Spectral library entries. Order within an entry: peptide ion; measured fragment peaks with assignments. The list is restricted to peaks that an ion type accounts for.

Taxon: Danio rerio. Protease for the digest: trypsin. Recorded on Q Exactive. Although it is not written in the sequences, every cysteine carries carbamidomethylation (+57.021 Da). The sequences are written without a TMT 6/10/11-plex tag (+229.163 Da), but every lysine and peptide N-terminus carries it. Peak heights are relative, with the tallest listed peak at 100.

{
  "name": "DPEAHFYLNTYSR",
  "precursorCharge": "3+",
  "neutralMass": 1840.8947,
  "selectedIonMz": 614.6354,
  "MZ": [110.072, 120.081, 136.076, 175.119, 230.170, 345.197, 390.198, 571.293, 642.329, 753.392, 1063.519],
  "ab": [100, 20, 7, 10, 52, 38, 7, 40, 59, 9, 11],
  "label": ["imm H", "imm F", "imm Y", "y1", "intact tag", "b1", "b5^2", "b3", "b4", "y6", "y8"]
}
Confidence: 0.99

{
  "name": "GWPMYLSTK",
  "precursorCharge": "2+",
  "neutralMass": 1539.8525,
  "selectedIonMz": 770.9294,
  "MZ": [136.076, 229.101, 230.170, 259.197, 287.192, 376.276, 392.164, 445.277, 473.272, 477.323, 564.356, 1068.587],
  "ab": [9, 14, 100, 10, 87, 47, 10, 66, 49, 29, 25, 9],
  "label": ["imm Y", "internal PM", "intact tag", "a1", "b1", "y1", "internal PMY", "a2", "b2", "y2", "y3", "y7"]
}
Confidence: 0.99

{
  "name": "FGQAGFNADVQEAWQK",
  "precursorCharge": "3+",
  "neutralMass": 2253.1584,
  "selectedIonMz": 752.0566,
  "MZ": [120.081, 159.092, 230.171, 258.109, 376.275, 434.261, 504.335, 562.319, 633.356, 690.370, 761.451, 809.450, 837.445, 951.488, 1001.520, 1137.553],
  "ab": [74, 45, 100, 17, 82, 20, 69, 48, 39, 71, 13, 15, 16, 17, 14, 69],
  "label": ["imm F", "imm W", "intact tag", "internal QE", "y1", "b2", "y2", "b3", "b4", "b5", "y4", "a6", "b6", "b7", "y6-NH3", "b9"]
}
Confidence: 0.99

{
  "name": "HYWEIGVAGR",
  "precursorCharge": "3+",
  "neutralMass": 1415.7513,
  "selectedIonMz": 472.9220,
  "MZ": [102.055, 110.072, 136.076, 158.093, 159.092, 175.119, 215.114, 230.170, 286.151, 303.177, 339.235, 367.229, 459.268, 502.298, 530.292, 572.352, 688.372, 701.394, 716.368],
  "ab": [7, 16, 47, 18, 94, 25, 14, 77, 18, 18, 29, 100, 53, 17, 41, 14, 5, 12, 20],
  "label": ["imm E", "imm H", "imm Y", "y1-NH3", "imm W", "y1", "y2-NH3", "intact tag", "y3-NH3", "y3", "a1", "b1", "y5", "a2", "b2", "y6", "a3", "y7", "b3"]
}
Confidence: 0.99

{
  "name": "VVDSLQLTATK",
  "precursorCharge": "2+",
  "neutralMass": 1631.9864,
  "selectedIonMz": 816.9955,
  "MZ": [230.170, 301.244, 329.239, 376.276, 428.307, 477.324, 543.334, 548.361, 630.368, 649.407, 715.457, 743.452, 762.491, 807.998, 843.517, 871.509, 873.525, 890.550, 984.594, 1067.623, 1090.671, 1138.662, 1205.696, 1304.758],
  "ab": [100, 18, 24, 22, 10, 14, 28, 11, 16, 19, 5, 12, 13, 2, 2, 25, 3, 8, 6, 2, 11, 3, 5, 5],
  "label": ["intact tag", "a1", "b1", "y1", "b2", "y2", "b3", "y3", "b4", "y4", "a5", "b5", "y5", "prec-H2O^2", "a6", "b6", "y6-NH3", "y6", "b7", "b8-H2O", "y8", "b9-H2O", "y9", "y10"]
}
Confidence: 0.99